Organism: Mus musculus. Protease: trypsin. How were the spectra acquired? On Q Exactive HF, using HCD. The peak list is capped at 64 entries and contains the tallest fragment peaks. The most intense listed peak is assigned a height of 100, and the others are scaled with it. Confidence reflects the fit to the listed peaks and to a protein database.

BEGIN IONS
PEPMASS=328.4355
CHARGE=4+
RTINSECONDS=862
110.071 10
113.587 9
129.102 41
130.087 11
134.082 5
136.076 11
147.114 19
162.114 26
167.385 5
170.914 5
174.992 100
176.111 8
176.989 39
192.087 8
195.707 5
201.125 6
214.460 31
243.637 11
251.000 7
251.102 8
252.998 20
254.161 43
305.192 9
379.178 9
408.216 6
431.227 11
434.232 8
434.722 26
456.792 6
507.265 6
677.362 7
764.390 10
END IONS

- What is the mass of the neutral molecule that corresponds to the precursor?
  The neutral mass is 1309.713 Da, from (m/z − 1.00728) × 4.

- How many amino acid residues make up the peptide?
  The peptide is 12 residues long.

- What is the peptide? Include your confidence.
  RPPVPSSGRTEK 99%

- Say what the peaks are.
  129.102 [y1-H2O], 130.087 [y1-NH3], 147.114 [y1], 176.111 [b3^2], 254.161 [b2], 431.227 [y8^2], 677.362 [y6], 764.390 [y7]

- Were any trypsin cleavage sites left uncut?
  missed=1; after R9.

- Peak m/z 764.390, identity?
  m/z 764.390 corresponds to y7, i.e. the last 7 residues (SSGRTEK), charge 1+.

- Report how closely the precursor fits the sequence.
  The deviation from the calculated m/z of 328.4348 is +2.0 ppm.

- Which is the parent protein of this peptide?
  Ankyrin-2 (Ank2, Q8C8R3), residues 1873 to 1884.